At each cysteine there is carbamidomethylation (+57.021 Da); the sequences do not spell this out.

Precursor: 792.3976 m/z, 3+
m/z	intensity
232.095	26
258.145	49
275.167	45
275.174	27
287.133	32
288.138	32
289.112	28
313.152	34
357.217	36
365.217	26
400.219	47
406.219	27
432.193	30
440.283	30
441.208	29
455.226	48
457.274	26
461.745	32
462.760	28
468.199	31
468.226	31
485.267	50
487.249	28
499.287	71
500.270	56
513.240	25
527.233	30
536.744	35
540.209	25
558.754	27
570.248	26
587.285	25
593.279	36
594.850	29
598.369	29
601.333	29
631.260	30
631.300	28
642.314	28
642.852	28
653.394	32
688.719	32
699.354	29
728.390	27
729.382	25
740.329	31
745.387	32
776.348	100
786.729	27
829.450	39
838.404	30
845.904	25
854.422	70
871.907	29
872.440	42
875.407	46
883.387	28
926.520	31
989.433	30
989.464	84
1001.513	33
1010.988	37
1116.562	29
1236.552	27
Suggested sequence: VVASGALSGSLGAAGSTNVQDEEQK (probable)
Modified residues: none
Elemental formula: C97H163N29O40
Error: +4.1 ppm
Explained intensity: 23%
Bond coverage: 8 of 24
Protein match: Fructose-1,6-bisphosphatase class 1 (fbp, Q9A8G9)
Species: Caulobacter vibrioides
Precursor neutral mass: 2374.171 Da
What each peak is: 776.348: y6+, 989.464: y8+, 258.145: y2-NH3+, 875.407: y7+, 829.450: b10+, 357.217: b4+, 631.260: y5-NH3+, 598.369: b7+, 786.729: prec-NH3+++, 275.174: y2+, 232.095: int. SGS, 845.904: y17++

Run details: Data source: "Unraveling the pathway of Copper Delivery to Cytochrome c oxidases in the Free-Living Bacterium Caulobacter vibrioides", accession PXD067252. The analysed material came from Caulobacter vibrioides NA1000. Conditions of this sample: strain: NA1000; material: whole cells. The digest was prepared with trypsin. Data were collected on timsTOF Pro.